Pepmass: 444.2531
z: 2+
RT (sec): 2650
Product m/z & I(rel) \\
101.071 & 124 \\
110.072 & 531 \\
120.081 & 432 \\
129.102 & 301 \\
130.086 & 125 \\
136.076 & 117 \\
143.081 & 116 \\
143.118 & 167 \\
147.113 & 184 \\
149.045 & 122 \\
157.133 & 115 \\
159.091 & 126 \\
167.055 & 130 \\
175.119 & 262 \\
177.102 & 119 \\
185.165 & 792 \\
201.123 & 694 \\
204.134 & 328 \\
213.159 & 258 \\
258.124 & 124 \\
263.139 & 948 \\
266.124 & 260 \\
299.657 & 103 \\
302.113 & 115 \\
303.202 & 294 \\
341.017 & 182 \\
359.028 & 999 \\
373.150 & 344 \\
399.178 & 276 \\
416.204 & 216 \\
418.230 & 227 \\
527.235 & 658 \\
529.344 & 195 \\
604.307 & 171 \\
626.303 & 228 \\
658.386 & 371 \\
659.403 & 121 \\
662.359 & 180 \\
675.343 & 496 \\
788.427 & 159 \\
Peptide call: VLAWDVGK
Confidence: 99%
Modifications: none
Molecular formula: C42H66N10O11
Calculated mass: 886.4913 Da
Share of listed intensity explained: 32%
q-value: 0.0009
From protein: AP-3 complex subunit mu-1 (Ap3m1, Q9JKC8)
Residues: 338-345
Species: Mus musculus
Neutral mass: 886.492 Da
Order taken from the database: none
Ions assigned:
147.113	y1
204.134	y2
303.202	y3
418.230	y4
604.307	y5
675.343	y6
788.427	y7
213.159	b2
129.102	y1-H2O
130.086	y1-NH3
185.165	a2
373.150	int. AWD
159.091	imm. W

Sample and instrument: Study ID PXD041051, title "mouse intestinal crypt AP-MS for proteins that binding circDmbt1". The origin of the sample is Mus musculus. Conditions of this sample: material: intestinal crypt protein extract; treatment: circDmbt1 RNA probe pull-down; extract: biotin RNA probe pull-down eluate. Cleaved with trypsin. How were the spectra acquired? On Q Exactive, using HCD.